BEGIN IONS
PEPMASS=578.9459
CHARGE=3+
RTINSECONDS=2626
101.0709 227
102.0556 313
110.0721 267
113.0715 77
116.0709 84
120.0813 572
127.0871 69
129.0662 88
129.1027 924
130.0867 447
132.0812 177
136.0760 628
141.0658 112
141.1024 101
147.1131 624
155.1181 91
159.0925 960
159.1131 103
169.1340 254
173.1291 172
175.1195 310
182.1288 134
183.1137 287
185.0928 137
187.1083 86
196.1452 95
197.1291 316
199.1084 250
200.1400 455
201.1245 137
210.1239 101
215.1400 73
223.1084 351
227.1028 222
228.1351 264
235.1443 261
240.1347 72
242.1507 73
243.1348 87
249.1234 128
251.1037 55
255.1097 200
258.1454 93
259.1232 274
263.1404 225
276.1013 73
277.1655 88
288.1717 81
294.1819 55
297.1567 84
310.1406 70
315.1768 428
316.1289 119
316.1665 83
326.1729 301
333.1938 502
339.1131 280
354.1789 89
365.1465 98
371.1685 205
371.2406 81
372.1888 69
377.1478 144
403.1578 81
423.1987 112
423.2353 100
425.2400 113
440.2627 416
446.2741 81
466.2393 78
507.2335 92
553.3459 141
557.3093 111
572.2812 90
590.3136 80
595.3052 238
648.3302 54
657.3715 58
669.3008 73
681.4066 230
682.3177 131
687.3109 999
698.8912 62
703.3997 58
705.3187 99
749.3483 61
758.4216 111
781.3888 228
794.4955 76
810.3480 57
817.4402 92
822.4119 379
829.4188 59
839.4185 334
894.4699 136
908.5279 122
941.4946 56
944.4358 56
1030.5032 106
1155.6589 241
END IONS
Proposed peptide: KWEAGDPETM(ox)QLWK
Reliability: 99%
Lower-ranked matches: none
Modified residues: oxidation on M10
Elemental formula: C78H115N19O24S
Explained intensity: 34%
Backbone bonds with an ion: 7 of 13
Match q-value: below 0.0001
Stretches of unproven order: K1-W2, E3-G5, P7-E8, T9-Q11
Peaks accounted for: y1 +K (147.11); y2 +W (333.19); y3 +L (446.27); y6 +TM(ox)Q (822.41); b2 +KW (315.18); b5 +EAG (572.28); b6 +D (687.31); y1-H2O (129.10); y1-NH3 (130.09); y2-NH3 (316.17); y4-NH3 (557.31); y5-CH4SO (657.37); y6-CH4SO (758.42); y8-H2O (1030.50); b6-H2O (669.30); internal TM(ox)Q (377.15); Q immonium (101.07); E immonium (102.06); W immonium (159.09)

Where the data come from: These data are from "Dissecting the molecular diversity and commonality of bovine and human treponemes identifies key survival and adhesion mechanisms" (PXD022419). The proteins underwent trypsin digestion. Run on Q Exactive.